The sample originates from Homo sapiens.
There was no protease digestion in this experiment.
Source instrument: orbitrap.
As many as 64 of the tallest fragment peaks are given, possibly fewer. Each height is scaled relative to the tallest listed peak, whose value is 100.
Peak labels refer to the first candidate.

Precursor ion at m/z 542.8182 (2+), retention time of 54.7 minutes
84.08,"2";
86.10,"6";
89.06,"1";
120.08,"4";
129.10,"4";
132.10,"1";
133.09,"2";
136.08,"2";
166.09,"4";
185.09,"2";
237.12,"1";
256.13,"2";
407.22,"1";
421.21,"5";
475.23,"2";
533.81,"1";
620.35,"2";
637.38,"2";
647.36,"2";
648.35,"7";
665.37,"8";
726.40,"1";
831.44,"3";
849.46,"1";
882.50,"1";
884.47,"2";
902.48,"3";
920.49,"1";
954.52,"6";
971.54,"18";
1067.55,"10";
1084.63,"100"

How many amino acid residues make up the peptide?
It has 9 residues.

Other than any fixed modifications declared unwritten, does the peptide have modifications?
No modification to report.

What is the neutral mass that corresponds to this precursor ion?
1083.622 Da, obtained as 2 × (m/z − 1.00728).

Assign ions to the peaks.
  132.10 y1
  971.54 y8
  726.40 b6
  882.50 b7
  954.52 y8-NH3
  533.81 precursor-H2O++
  1084.63 precursor
  86.10 immonium L/I

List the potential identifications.
IPLMRDRAL - 0.98

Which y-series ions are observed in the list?
y1 and y8.

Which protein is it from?
Mitotic deacetylase-associated SANT domain protein (MIDEAS, Q6PJG2), residues 733 to 741.

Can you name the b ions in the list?
b6 and b7.

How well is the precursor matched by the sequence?
m/z calculated: 542.8184. Resulting error: -0.4 ppm.